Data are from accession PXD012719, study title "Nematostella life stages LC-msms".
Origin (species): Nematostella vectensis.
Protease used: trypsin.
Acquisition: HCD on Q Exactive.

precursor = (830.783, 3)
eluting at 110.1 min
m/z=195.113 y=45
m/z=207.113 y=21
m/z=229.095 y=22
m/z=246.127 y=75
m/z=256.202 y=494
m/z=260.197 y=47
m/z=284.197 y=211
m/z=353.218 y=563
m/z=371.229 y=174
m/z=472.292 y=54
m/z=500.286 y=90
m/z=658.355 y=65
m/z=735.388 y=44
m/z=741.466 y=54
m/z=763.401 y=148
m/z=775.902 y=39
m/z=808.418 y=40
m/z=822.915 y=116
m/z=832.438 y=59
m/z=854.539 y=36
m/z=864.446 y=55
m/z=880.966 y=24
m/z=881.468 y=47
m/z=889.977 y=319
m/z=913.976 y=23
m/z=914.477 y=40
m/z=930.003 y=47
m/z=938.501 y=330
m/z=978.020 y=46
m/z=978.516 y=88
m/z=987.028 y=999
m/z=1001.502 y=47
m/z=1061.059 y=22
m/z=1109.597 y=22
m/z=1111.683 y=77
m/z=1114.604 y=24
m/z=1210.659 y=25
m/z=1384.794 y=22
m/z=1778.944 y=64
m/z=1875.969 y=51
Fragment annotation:
195.113 int(PP)
256.202 a2
284.197 b2
353.218 b3-H2O
371.229 b3
500.286 b4-H2O
763.401 y6
832.438 y15-H2O²⁺
864.446 y7
880.966 y16-H2O²⁺
881.468 y16-NH3²⁺
889.977 y16²⁺
938.501 y17²⁺
978.020 y18-H2O²⁺
978.516 y18-NH3²⁺
987.028 y18²⁺
1001.502 y8
1778.944 y16
ID: [Carbamidomethyl]-ILSFPPPPSNGLVLHTPENLYK
Assignment confidence: 40%
Neutral mass: 2489.327 Da